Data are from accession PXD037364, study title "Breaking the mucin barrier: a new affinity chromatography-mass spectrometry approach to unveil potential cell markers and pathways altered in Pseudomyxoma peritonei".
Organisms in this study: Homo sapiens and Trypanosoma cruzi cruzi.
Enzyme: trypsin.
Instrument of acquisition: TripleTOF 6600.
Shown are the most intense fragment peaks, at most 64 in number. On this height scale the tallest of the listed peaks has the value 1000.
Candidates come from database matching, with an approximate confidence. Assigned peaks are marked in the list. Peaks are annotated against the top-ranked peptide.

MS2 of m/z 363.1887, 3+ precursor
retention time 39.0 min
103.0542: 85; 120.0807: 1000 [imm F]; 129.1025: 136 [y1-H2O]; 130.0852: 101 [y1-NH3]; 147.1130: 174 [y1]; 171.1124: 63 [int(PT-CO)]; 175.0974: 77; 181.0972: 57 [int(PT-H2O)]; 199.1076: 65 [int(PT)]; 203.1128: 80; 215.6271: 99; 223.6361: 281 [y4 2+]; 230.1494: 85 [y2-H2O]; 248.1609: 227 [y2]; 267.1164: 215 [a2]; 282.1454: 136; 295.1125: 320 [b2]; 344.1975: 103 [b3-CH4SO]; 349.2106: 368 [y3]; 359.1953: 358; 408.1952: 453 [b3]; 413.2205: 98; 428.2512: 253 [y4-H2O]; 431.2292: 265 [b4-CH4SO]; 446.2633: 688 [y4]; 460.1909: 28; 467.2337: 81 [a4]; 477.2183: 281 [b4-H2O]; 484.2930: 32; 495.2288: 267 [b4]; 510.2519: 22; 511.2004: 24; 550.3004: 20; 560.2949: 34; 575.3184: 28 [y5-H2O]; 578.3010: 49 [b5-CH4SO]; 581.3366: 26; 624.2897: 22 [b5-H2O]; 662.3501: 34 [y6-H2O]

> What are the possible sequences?
M(+15.99)FLSFPTTK (99%)

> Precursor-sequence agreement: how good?
Compared with the calculated m/z (363.1879), the error amounts to +2.1 ppm.

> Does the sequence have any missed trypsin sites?
The peptide contains none.